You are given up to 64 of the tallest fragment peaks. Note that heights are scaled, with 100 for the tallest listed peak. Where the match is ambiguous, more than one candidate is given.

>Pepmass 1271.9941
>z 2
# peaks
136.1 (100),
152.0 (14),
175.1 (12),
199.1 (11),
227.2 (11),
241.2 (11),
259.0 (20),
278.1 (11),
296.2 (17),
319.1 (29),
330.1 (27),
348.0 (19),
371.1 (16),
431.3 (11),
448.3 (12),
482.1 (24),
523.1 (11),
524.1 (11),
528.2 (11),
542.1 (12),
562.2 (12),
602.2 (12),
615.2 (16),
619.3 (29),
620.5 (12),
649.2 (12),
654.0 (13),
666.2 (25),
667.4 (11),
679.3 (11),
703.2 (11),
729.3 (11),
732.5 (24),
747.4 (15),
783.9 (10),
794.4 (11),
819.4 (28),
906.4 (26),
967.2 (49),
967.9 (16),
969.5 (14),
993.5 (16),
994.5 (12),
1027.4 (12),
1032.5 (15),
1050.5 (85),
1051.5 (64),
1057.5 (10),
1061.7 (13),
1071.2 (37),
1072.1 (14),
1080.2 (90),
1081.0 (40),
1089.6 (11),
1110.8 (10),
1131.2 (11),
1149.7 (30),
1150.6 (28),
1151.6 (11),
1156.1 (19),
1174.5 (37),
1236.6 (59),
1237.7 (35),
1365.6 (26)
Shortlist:
1. S[+79.9663]T[+79.9663]PESGESDKESVGSSSLGNEGSR	possible, 40%
2. ST[+79.9663]PESGES[+79.9663]DKESVGSSSLGNEGSR	unlikely, 15%
3. S[+79.9663]TPESGES[+79.9663]DKESVGSSSLGNEGSR	unlikely, 15%
4. ST[+79.9663]PES[+79.9663]GESDKESVGSSSLGNEGSR	unlikely, 10%
Localization is not certain.
Protein match: OTU domain-containing protein 7B (Otud7b, B2RUR8)
Interpreted peaks for the leading candidate:
- 1080.2: b10-98
- 1050.5: y11 or b9
- 1236.6: y13
- 1081.0: b10-98 isotope
- 1237.7: y13 isotope
- 1149.7: y12
- 319.1: y3
- 619.3: y6
- 819.4: y8
- 1150.6: y12 isotope
- 1365.6: y14
- 906.4: y9
- 732.5: y7
- 348.0: b3-98
- 993.5: y10
- 1032.5: y11-18 or b9-18
- 747.4: y15^2+ or b13^2+
- 602.2: y6-17
- 175.1: y1
- 620.5: y6 isotope
- 994.5: y10 isotope
- 562.2: y5
- 448.3: y4
- 431.3: y4-17

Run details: Origin (species): Mus musculus. MS instrument: Orbitrap Fusion Lumos. Fragments were measured at unit resolution, so match them within 0.5 m/z.